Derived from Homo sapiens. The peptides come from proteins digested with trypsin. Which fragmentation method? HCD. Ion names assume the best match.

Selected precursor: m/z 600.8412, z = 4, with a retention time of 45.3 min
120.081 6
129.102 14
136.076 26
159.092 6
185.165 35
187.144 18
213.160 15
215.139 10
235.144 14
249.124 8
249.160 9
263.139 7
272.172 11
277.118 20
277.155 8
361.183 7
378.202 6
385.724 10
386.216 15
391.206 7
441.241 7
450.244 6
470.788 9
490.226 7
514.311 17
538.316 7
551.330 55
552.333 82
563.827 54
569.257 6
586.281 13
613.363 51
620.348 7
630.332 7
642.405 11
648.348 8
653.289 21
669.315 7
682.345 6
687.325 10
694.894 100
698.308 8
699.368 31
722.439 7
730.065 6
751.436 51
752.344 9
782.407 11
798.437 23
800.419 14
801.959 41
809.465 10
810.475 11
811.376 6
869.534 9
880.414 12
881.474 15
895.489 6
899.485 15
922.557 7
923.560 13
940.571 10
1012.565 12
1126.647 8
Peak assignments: 272.172 y2 | 386.216 y3 | 514.311 y4 | 642.405 y5 | 869.534 y7 | 940.571 y8 | 470.788 y8(2+) | 1126.647 y9 | 563.827 y9(2+) | 613.363 y10(2+) | 694.894 y11(2+) | 751.436 y12(2+) | 801.959 y13(2+) | 730.065 y18(3+) | 213.160 b2 | 699.368 b6 | 798.437 b7 | 899.485 b8 | 450.244 b8(2+) | 1012.565 b9 | 682.345 b6-NH3 | 391.206 b7-NH3(2+) | 881.474 b8-H2O | 441.241 b8-H2O(2+) | 185.165 a2 | 187.144 int(TL-CO) | 215.139 int(TL) | 235.144 int(YV-CO) | 249.160 int(LY-CO) | 263.139 int(YV) | 277.155 int(LY) | 378.202 int(TLY) | 136.076 immonium Y | 159.092 immonium W
Proposed sequence: VIKDENVTLYVWANLKKNPR
Reliability: 99%
Mods: none; Molecular formula: C110H178N30O30; Protein's organism: Homo sapiens; Order taken from the database: V1-I2, K3-N6, N14-L15, P19-R20